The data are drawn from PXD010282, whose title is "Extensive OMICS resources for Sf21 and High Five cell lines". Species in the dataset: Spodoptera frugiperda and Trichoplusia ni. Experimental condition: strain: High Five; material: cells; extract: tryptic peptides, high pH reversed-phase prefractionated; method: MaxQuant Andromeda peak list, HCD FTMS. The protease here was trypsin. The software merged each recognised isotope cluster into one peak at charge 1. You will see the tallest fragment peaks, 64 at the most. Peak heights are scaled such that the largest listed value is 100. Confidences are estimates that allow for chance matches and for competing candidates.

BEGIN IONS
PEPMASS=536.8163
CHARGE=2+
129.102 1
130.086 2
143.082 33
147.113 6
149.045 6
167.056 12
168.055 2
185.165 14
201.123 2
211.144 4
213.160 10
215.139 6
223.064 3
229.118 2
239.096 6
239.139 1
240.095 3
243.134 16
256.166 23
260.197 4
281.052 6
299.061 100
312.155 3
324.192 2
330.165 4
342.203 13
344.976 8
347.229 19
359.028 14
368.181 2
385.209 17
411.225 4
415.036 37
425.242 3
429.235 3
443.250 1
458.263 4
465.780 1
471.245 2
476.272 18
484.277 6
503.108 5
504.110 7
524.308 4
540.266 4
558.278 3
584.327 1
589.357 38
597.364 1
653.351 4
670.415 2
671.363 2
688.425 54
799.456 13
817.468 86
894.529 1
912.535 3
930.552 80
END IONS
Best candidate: (+43.01)-VLEVLESIK
Reliability: 75%
Next best: none of these, 25%
Explained peaks:
129.10 y1-H2O
130.09 y1-NH3
143.08 b1
147.11 y1
185.17 internal VL-CO
201.12 internal SI
213.16 internal VL
215.14 internal LE-CO
229.12 internal EV
243.13 internal LE
256.17 b2
260.20 y2
312.16 internal LES-H2O
324.19 internal LEV-H2O
330.17 internal LES
342.20 internal LEV
347.23 y3
385.21 b3
429.24 internal VLES
443.25 internal LESI
458.26 y4-H2O
465.78 y8++
471.25 internal EVLE
476.27 y4
484.28 b4
589.36 y5
597.36 b5
670.42 y6-H2O
688.43 y6
799.46 y7-H2O
817.47 y7
912.54 y8-H2O
930.55 y8